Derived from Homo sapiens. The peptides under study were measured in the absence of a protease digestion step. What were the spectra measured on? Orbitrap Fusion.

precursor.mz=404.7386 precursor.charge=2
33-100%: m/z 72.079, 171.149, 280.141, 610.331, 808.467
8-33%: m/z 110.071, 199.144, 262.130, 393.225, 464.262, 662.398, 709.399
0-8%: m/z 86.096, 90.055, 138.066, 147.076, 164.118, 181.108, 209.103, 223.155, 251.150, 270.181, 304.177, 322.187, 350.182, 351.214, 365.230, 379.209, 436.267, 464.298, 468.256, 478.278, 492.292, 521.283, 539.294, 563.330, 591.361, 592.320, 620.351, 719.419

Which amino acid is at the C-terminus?
Alanine [A].

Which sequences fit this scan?
VVAAHLAGA - 99%

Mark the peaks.
610.331 y7+, 171.149 a2+, 72.079 imm V, 808.467 prec+, 280.141 internal AAH, 199.144 b2+, 110.071 imm H, 709.399 y8+, 393.225 internal AAHL, 662.398 b7+, 251.150 internal HL, 468.256 y5+, 539.294 y6+, 147.076 y2+, 223.155 internal HL-CO, 322.187 internal AHL, 379.209 internal VAAH, 209.103 internal AH, 719.419 b8+, 90.055 y1+, 86.096 imm L/I, 181.108 internal AH-CO, 478.278 b5+, 270.181 b3+, 591.361 b6+

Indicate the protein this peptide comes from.
Cartilage intermediate layer protein 2 (CILP2, Q8IUL8), residues 12 to 20.

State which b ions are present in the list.
b2, b3, b5, b6, b7 and b8.